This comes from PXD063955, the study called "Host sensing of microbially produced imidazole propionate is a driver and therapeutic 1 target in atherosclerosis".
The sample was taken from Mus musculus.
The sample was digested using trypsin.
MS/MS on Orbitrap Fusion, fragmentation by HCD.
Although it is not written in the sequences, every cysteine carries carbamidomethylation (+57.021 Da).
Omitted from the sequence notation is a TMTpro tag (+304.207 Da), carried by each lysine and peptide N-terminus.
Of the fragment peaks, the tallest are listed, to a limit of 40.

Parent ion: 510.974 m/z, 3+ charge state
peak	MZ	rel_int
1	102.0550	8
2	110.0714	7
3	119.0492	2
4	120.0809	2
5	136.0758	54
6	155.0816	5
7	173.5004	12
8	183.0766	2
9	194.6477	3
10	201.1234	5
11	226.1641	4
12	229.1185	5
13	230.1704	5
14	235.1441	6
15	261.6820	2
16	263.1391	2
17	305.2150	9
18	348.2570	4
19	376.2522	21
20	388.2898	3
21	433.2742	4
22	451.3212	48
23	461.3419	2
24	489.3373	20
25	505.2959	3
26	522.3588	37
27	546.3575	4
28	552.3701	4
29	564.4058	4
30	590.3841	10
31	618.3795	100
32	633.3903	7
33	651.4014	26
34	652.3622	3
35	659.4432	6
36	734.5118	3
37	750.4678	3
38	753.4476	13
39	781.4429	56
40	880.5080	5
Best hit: ALEYVEAK, firm
Calculated monoisotopic mass: 1529.8950 Da | Matched intensity: 86% | Source protein: Protein RRP5 homolog (Pdcd11, Q6NS46)
Ion assignments: 102.0550 [imm(E)], 136.0758 [imm(Y)], 201.1234 [int. VE-CO], 226.1641 [y1++], 229.1185 [int. VE], 235.1441 [int. YV-CO], 261.6820 [y2++], 263.1391 [int. YV], 305.2150 [whole tag], 348.2570 [a1], 376.2522 [b1], 451.3212 [y1], 461.3419 [a2], 489.3373 [b2], 505.2959 [precursor-NH3+++], 522.3588 [y2], 590.3841 [a3], 618.3795 [b3], 633.3903 [y3-H2O], 651.4014 [y3], 750.4678 [y4], 753.4476 [a4], 781.4429 [b4], 880.5080 [b5]